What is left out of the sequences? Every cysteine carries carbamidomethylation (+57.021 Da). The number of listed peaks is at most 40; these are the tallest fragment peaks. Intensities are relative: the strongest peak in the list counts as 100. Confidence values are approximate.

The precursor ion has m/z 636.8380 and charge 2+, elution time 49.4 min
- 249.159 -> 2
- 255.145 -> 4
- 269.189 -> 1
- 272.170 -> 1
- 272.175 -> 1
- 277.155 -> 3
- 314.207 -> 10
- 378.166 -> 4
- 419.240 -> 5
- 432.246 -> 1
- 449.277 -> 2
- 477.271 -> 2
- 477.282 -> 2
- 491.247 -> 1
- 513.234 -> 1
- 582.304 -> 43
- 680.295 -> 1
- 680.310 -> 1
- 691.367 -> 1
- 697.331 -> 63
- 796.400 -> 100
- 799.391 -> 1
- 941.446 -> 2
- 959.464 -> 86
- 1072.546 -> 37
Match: SLLYVDYFPR
Probability correct: 0.99
Other possibilities: nothing close
Mods: none
Molecular formula: C62H89N13O16
Precursor error: +5.0 ppm
Intensity explained: 98%
Bonds covered: 7 of 9
Residues whose order the peaks leave open: S1-L2, P9-R10
Assignments: 272.170: y2, 419.240: y3, 582.304: y4, 697.331: y5, 796.400: y6, 959.464: y7, 1072.546: y8, 314.207: b3, 477.271: b4, 691.367: b6, 255.145: y2-NH3, 680.310: y5-NH3, 941.446: y7-H2O, 449.277: a4, 249.159: int(LY-CO), 277.155: int(LY), 378.166: int(YVD), 491.247: int(LYVD)

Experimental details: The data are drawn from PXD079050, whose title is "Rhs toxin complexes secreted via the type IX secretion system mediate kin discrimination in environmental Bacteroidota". The sample material stems from Chryseobacterium nematophagum. The proteins had been digested by trypsin. Spectrometer: timsTOF HT.